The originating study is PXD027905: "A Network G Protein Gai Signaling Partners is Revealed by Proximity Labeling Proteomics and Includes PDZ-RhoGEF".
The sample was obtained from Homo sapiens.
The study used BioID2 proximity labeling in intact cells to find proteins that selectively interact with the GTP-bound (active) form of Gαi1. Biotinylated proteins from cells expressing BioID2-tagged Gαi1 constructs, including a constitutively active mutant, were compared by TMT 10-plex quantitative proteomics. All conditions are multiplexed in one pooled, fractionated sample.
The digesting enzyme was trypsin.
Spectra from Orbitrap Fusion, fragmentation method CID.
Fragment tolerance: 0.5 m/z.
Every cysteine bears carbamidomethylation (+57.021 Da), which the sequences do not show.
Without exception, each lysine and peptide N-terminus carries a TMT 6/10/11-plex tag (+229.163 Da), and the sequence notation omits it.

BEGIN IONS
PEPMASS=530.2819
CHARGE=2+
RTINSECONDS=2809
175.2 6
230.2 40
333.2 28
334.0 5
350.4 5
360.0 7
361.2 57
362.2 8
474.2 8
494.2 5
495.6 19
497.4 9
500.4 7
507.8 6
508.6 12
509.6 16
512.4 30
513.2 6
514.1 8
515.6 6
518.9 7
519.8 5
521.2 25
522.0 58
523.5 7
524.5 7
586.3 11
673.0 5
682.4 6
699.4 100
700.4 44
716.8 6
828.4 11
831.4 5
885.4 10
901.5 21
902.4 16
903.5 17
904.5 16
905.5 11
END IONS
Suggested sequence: MPQNQGR
Match confidence: 98%
Calculated monoisotopic mass: 1058.5494 Da
Bond coverage: 4 of 6
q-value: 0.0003
Neutral mass: 1058.549 Da
Residues the ladder does not order: P2-Q3, N4-Q5
Assigned peaks: 175.2 (y1), 474.2 (y4), 699.4 (y6), 361.2 (b1), 586.3 (b3), 828.4 (b5), 885.4 (b6), 333.2 (a1), 521.2 (parent-H2O^2+), 362.2 (b1 iso1)